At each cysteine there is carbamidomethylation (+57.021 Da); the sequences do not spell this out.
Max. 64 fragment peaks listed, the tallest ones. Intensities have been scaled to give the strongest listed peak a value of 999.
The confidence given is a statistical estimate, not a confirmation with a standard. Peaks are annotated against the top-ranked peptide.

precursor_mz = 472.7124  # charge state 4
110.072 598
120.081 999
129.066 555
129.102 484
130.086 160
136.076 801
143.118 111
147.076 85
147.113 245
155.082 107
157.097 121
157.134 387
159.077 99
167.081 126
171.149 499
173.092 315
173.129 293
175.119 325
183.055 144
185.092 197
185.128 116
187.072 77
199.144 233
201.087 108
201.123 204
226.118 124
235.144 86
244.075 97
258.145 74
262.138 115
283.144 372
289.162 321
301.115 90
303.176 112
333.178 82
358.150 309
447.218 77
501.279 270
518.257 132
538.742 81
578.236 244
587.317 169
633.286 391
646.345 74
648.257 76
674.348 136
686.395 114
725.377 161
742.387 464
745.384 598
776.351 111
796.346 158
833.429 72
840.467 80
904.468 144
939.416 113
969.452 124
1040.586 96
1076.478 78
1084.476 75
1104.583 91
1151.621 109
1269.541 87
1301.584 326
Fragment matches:
m/z 175.119: y1 +R
m/z 289.162: y2 +N
m/z 648.257: y5 +DED
m/z 776.351: y6 +K
m/z 939.416: y7 +Y
m/z 1076.478: y8 +H
m/z 538.742: y8^2
m/z 1301.584: y10 +PQ
m/z 110.072: immonium H
m/z 136.076: immonium Y
First choice: ECPSIPQHYKDEDNR
Probability correct: 99%
Modifications: only the fixed ones | Elemental formula: C78H118N24O29S | Precursor error: -0.7 ppm | Share of listed intensity explained: 20% | Bond coverage: 7 of 14 | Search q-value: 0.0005

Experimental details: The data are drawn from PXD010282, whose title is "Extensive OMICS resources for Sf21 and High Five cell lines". Organisms in this study: Spodoptera frugiperda and Trichoplusia ni. Sample details: strain: Sf21; material: cells; extract: tryptic peptides, high pH reversed-phase prefractionated; method: MaxQuant Andromeda peak list, HCD FTMS. The protease here was trypsin. Note that fragments of known charge are reported as if singly charged.